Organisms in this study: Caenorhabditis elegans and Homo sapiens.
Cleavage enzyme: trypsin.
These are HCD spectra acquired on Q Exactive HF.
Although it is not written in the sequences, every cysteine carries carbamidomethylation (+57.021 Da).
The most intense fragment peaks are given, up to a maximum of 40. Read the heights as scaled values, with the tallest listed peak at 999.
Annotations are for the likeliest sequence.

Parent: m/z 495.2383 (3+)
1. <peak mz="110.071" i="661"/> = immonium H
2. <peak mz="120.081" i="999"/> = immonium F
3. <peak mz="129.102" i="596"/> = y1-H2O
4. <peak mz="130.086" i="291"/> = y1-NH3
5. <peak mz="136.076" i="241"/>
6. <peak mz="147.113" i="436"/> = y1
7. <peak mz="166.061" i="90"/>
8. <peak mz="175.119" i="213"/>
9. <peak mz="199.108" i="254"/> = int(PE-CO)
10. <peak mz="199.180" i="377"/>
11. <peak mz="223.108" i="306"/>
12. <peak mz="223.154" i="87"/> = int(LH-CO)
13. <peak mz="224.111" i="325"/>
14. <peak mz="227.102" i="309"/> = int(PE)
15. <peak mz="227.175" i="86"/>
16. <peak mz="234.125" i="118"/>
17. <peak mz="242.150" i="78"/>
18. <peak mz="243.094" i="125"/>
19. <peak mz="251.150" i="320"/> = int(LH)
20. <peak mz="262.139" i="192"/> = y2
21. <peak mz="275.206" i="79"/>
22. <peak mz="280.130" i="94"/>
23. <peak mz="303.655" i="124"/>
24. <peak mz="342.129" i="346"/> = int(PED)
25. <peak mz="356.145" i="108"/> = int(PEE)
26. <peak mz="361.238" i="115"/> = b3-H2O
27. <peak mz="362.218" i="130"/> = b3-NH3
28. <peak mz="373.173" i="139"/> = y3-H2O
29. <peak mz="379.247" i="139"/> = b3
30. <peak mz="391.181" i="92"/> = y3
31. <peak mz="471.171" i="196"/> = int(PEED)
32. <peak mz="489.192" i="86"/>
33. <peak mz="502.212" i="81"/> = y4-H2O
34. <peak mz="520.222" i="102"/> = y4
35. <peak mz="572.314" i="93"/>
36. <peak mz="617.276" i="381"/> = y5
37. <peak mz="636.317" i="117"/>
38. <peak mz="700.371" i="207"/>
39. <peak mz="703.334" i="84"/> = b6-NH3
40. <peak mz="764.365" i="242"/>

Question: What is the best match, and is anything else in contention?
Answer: KLHPEDFPEEDK
Certainty: 99%